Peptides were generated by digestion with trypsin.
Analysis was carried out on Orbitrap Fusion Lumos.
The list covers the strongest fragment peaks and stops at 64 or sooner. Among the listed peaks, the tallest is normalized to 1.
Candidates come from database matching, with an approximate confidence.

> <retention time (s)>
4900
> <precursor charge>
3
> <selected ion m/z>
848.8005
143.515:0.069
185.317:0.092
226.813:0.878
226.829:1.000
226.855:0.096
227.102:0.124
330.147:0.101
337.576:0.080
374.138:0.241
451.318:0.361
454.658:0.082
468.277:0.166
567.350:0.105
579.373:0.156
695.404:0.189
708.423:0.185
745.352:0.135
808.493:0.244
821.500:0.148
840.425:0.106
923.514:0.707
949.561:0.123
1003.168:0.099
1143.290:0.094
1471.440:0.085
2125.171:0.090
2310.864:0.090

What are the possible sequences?
[TMTpro]-YVQIDPEM[Oxidation]VTVQLEQK[TMTpro] (secure, 99%)

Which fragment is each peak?
y1 451.32
y2 579.37
y3 708.42
y4 821.50
y5 949.56
b1 468.28
b2 567.35
b3 695.40
b4 808.49
b5 923.51
internal PE 227.10
internal PEM[Oxidation] 374.14

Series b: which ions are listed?
b1, b2, b3, b4 and b5.

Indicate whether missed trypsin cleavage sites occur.
Zero.

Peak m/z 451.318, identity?
What appears at m/z 451.318 is y1, namely the last residue (K), charge 1+.